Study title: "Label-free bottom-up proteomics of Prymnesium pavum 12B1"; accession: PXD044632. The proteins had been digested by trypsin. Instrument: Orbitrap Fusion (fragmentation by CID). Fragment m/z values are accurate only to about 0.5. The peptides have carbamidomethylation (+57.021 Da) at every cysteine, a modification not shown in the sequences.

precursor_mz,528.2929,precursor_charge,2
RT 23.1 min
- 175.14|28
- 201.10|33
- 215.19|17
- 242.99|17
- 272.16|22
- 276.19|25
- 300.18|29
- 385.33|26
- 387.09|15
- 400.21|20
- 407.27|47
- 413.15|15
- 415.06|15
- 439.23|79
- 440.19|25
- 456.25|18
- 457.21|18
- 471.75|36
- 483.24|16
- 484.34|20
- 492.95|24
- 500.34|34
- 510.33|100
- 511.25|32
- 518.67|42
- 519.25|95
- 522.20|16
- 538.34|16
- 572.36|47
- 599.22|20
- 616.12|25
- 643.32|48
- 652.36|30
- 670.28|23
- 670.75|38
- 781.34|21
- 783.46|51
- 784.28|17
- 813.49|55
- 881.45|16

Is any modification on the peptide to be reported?
None.

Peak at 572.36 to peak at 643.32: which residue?
The step is 70.96; alanine (A) has residue mass 71.04 and matches it.

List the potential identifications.
  IEGLAGKPDR - confident, 99%

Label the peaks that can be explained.
y1 (175.14), y3 (387.09), y5 (572.36), y6 (643.32), y8 (813.49), y8^2 (407.27), y9^2 (471.75), b3 (300.18), b4 (413.15), b5 (484.34), b9 (881.45), b7-NH3 (652.36), a2 (215.19), a4 (385.33), a3 or y2-H2O (272.16), p-H2O^2 (519.25)

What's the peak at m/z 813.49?
m/z 813.49: y8, the last 8 residues (GLAGKPDR), charge 1+.

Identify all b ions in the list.
b3, b4, b5 and b9.